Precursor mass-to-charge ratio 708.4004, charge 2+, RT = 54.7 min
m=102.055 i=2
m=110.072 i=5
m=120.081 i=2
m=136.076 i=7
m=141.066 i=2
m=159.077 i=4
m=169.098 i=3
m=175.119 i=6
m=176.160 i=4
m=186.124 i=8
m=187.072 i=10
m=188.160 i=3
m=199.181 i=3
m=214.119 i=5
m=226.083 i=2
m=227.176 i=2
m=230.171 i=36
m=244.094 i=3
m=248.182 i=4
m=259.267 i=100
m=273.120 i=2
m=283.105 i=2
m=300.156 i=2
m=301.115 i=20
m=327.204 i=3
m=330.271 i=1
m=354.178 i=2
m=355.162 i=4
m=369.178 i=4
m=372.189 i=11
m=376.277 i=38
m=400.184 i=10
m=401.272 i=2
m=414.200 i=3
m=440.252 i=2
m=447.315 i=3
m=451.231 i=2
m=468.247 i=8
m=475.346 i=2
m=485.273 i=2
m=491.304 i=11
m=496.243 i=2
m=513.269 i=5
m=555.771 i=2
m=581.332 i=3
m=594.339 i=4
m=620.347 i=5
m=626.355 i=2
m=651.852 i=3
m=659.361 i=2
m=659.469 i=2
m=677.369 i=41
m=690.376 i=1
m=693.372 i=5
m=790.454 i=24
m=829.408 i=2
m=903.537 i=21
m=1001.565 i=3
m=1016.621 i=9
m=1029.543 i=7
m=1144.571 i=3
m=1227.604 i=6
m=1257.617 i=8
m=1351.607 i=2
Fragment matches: y1 376.277, y2 491.304, y3 620.347, y4 677.369, y5 790.454, y6 903.537, y7 1016.621, b2 187.072, b3 301.115, b4 400.184, b5 513.269, b6 626.355, y4-H2O 659.361, b3-H2O 283.105, b5-NH3 496.243, a2 159.077, a3 273.120, a4 372.189, a5 485.273, int. NV-CO 186.124, int. IL-CO 199.181, int. NV 214.119, int. EN-H2O 226.083, int. IL 227.176, int. EN 244.094, int. LGE 300.156, int. NVI 327.204, immonium E 102.055, cleaved tag 230.171
Peptide: GENVILLGEDK[TMT6plex]
Confidence in the match: confident, 99%
Other possibilities: none found
Formula: C59[13C]4H107N14[15N]O21
Mass error: -0.6 ppm
Explained intensity: 56%
Bond coverage: 9 of 10
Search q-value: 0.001
Measured neutral mass: 1414.786 Da
Order not shown by the fragments: G1-E2

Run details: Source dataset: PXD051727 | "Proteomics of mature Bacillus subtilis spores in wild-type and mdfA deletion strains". The sample was obtained from Bacillus subtilis PY79. Conditions of this sample: strain: PY79; material: mature spores; extract: high pH reversed-phase peptide fraction; fraction: 1. The enzyme used for digestion was trypsin. Spectra were acquired on Orbitrap Fusion.